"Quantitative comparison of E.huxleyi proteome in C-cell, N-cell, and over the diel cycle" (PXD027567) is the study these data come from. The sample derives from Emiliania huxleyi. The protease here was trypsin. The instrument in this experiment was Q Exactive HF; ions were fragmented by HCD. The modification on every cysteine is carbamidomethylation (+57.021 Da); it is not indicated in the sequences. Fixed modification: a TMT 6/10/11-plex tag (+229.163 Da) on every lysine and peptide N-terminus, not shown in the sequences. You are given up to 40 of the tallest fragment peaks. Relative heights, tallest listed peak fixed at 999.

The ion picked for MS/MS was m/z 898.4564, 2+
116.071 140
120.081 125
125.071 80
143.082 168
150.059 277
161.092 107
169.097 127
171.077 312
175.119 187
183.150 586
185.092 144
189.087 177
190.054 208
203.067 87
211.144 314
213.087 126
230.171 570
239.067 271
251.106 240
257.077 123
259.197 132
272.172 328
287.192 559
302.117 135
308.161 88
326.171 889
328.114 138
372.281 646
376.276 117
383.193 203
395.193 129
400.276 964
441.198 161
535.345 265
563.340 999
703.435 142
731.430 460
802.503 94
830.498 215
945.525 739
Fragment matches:
150.059: y1
161.092: ST-28 internal
169.097: PA internal
171.077: ST-18 internal
183.150: PL-28 internal
185.092: DP-28 internal
189.087: ST internal
203.067: DS internal
211.144: PL internal
213.087: DP internal
230.171: cleaved tag
251.106: y2
259.197: a1
287.192: b1
326.171: DPL internal
372.281: a2
383.193: PAVD internal
400.276: b2
441.198: DPLD internal
535.345: a3
563.340: b3
703.435: a5
731.430: b5
802.503: a6
830.498: b6
945.525: b7
Sequence: GIYPAVDPLDSTSTM
P(correct): 0.99
Close rivals: n/a
Chemical formula: C76[13C]4H127N16[15N]O27S
Monoisotopic mass: 1794.8913 Da
Precursor mass error: +3.9 ppm
Protein: ATP synthase subunit beta, chloroplastic (atpB, Q4G3C8)
Location: 343-357
Observed mass: 1794.898 Da
Specificity: one end was not made by the enzyme
Order taken from the database: P4-A5, P8-S13